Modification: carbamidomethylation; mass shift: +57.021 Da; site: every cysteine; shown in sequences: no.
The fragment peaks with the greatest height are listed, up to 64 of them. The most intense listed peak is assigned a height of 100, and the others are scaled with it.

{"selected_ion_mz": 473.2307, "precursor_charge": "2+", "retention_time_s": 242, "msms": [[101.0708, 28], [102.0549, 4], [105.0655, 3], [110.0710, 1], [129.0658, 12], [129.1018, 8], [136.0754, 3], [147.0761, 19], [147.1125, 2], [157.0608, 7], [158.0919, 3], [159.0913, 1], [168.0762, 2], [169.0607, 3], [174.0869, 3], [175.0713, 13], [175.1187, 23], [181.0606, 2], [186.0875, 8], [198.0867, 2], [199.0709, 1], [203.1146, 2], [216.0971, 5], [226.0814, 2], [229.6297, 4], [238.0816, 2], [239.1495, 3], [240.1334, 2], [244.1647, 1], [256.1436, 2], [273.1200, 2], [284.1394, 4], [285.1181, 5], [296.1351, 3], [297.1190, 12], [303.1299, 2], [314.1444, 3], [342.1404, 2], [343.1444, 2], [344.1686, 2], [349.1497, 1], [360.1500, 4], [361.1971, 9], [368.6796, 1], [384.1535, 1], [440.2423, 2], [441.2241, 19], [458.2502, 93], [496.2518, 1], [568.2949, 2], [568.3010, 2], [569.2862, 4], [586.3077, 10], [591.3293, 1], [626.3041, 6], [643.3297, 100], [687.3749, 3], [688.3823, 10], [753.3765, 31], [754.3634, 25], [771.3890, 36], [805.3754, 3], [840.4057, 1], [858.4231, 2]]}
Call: SSQGQPWR
Estimated confidence: 99%
Not ruled out: nothing close
Modifications: none; Chemical formula: C40H60N14O13; Measured neutral mass: 944.447 Da; Residues the ladder does not order: none
Fragment ions: {"101.0708": "imm(Q)", "147.0761": "a2", "157.0608": "b2-H2O", "158.0919": "y1-NH3", "159.0913": "imm(W)", "175.0713": "b2", "175.1187": "y1", "186.0875": "int(QG)", "198.0867": "int(SQ-H2O)", "216.0971": "int(SQ)", "256.1436": "int(PW-CO)", "273.1200": "int(SQG)", "284.1394": "int(PW)", "285.1181": "b3-H2O", "303.1299": "b3", "314.1444": "int(QGQ)", "342.1404": "b4-H2O", "344.1686": "y2-NH3", "360.1500": "b4", "361.1971": "y2", "440.2423": "y3-H2O", "441.2241": "y3-NH3", "458.2502": "y3", "568.3010": "y4-H2O", "569.2862": "y4-NH3", "586.3077": "y4", "626.3041": "y5-NH3", "643.3297": "y5", "754.3634": "y6-NH3", "771.3890": "y6", "840.4057": "y7-H2O", "858.4231": "y7"}

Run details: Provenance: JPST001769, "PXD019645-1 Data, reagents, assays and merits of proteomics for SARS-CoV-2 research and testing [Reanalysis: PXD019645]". Enzyme used for proteolysis: trypsin. Measurements were performed with Orbitrap Fusion Lumos as the instrument.